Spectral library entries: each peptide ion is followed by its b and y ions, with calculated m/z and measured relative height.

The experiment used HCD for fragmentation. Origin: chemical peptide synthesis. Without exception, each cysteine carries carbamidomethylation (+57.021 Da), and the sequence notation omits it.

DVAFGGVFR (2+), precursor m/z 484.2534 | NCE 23
175.119 2 y1
215.103 81 b2
286.140 61 b3
322.187 4 y2
341.687 7 y6++
377.206 15 y7++
421.256 2 y3
426.740 1 y8++
433.208 9 b4
478.277 12 y4
490.230 3 b5
535.299 83 y5
547.251 1 b6
646.320 1 b7
682.367 65 y6
753.404 100 y7
793.388 1 b8

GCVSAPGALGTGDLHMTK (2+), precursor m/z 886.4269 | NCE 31
147.113 6 y1
218.059 50 b2
248.160 7 y2
317.128 18 b3
379.201 10 y3
404.160 8 b4
475.197 10 b5
516.260 11 y4
629.344 14 y5
649.332 44 y13++
684.851 5 y14++
700.308 3 b8
728.367 1 y15++
744.371 1 y6
801.392 10 y7
813.374 3 b17++
902.440 10 y8
959.461 33 y9
1072.546 14 y10
1143.583 6 y11
1200.604 11 y12
1297.657 100 y13
1368.694 7 y14
1455.726 8 y15

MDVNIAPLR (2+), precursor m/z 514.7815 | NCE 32
175.119 48 y1
247.075 69 b2
288.203 5 y2
346.143 22 b3
385.256 45 y3
456.293 100 y4
460.186 14 b4
569.377 50 y5
573.270 3 b5
683.420 70 y6
782.488 27 y7
897.515 25 y8

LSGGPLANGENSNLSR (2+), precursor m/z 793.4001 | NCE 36
175.119 14 y1
201.123 4 b2
258.145 1 b3
262.151 11 y2
315.166 5 b4
375.235 6 y3
412.219 10 b5
489.278 6 y4
525.303 1 b6
576.310 12 y5
596.340 1 b7
636.321 9 y12++
690.353 26 y6
819.396 11 y7
876.417 63 y8
990.460 100 y9
1061.497 87 y10
1174.581 17 y11
1271.634 14 y12
1328.655 4 y13
1385.677 6 y14

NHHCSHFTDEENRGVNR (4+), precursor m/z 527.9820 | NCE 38
175.119 29 y1
252.109 51 b2
289.162 9 y2
301.180 4 y5++
358.202 56 y6++
387.148 8 b6++
388.230 5 y3
389.168 7 b3
422.723 16 y7++
445.252 28 y4
487.244 73 y8++
491.899 10 y12+++
544.758 30 y9++
549.199 2 b4
568.720 4 b9++
574.253 15 y14+++
595.281 100 y10++
619.940 23 y15+++
633.241 2 b10++
636.231 7 b5
668.816 88 y11++
737.345 18 y12++
773.290 2 b6
780.861 30 y13++
860.876 24 y14++

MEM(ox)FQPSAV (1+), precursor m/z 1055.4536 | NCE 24
373.208 24 y4
408.126 21 b3
501.267 11 y5
555.194 17 b4
648.335 3 y6
683.253 100 b5
780.305 6 b6
795.371 4 y7
867.338 4 b7

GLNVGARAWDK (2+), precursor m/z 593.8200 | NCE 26
147.113 43 y1
171.113 20 b2
262.140 26 y2
285.156 46 b3
508.767 74 y9++
746.394 7 y6
803.416 100 y7
902.484 23 y8
925.500 12 b9
1016.527 25 y9
1040.527 32 b10